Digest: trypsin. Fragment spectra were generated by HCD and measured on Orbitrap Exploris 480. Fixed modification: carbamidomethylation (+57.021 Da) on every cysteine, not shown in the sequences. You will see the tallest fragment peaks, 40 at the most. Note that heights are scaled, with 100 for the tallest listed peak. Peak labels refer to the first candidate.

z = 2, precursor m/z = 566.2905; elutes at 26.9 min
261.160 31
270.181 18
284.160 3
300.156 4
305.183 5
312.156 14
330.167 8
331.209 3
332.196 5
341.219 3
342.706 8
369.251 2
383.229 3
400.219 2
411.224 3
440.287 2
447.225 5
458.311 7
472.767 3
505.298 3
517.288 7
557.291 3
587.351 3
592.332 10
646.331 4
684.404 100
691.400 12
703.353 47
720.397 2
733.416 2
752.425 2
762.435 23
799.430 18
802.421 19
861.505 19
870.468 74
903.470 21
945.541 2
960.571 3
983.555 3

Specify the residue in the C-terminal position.
Arginine, symbol R.

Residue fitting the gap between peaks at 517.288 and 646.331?
Difference 129.043, in line with glutamate (E) (residue mass 129.043).

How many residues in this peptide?
The peptide is 10 residues long.

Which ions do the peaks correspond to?
331.209: y3 +GVR, 517.288: y4 +W, 646.331: y5 +E, 703.353: y6 +G, 802.421: y7 +V, 903.470: y8 +T, 330.167: b3 +DLT, 312.156: b3-18, 411.224: b4-18, 557.291: p-18^2+

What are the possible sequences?
DLTVGEWGVR (high, 99%)

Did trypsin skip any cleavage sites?
No, none.

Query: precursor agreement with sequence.
The expected m/z is 566.2933, making the error -4.9 ppm.

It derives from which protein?
Stringent starvation protein B (MXAN_2058, Q1DAN6), residues 57 to 66.

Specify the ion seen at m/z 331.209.
m/z 331.209 is identified as y3, representing the last 3 residues (GVR), charge 1+.